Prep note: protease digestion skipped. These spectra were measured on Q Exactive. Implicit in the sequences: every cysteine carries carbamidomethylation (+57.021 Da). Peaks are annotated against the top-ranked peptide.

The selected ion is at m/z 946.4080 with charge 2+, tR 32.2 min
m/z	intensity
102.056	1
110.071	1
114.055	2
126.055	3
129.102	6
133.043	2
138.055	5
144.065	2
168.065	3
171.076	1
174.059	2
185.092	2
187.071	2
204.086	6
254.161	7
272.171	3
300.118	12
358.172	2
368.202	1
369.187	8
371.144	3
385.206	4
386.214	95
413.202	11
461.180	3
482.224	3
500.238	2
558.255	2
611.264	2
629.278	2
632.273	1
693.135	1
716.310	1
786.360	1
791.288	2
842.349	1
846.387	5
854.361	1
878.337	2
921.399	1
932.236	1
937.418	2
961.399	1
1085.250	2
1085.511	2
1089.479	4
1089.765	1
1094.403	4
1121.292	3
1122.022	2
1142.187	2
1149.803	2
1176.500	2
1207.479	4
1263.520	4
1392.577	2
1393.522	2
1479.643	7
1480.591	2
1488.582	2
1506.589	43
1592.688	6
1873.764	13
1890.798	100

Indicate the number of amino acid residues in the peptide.
The peptide has 18 residues.

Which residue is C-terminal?
Residue: asparagine (N).

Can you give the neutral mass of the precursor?
From (m/z − 1.00728) × 2 we get 1890.801 Da.

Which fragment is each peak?
imm E = 102.056, b1 = 114.055, imm C(cam) = 133.043, b2 = 185.092, int(AD) = 187.071, int(PR) = 254.161, b3 = 300.118, y3-H2O = 368.202, y3-NH3 = 369.187, a4 = 385.206, y3 = 386.214, b4 = 413.202, int(DCKG) = 461.180, b5-H2O = 482.224, b5 = 500.238, y5 = 558.255, b6-H2O = 611.264, b6 = 629.278, y12(2+) = 632.273, b7 = 716.310, b9-H2O = 842.349, y7 = 846.387, y16(2+) = 854.361, parent-H2O(2+) = 937.418, y8 = 961.399, y10 = 1089.479, y11 = 1176.500, y12 = 1263.520, y13 = 1392.577, b15-H2O = 1488.582, b15 = 1506.589, y15 = 1592.688

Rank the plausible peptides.
* (ac)-AADISESSGADCKGDPRN (0.99)

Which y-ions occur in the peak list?
y3, y5, y7, y8, y10, y11, y12, y13, y15 and y16.

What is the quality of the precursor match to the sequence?
m/z (calc) = 946.4080; error = 0.0 ppm.

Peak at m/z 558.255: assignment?
Ion: y5. m/z: 558.255. Corresponds to the last 5 residues (GDPRN), charge 1+.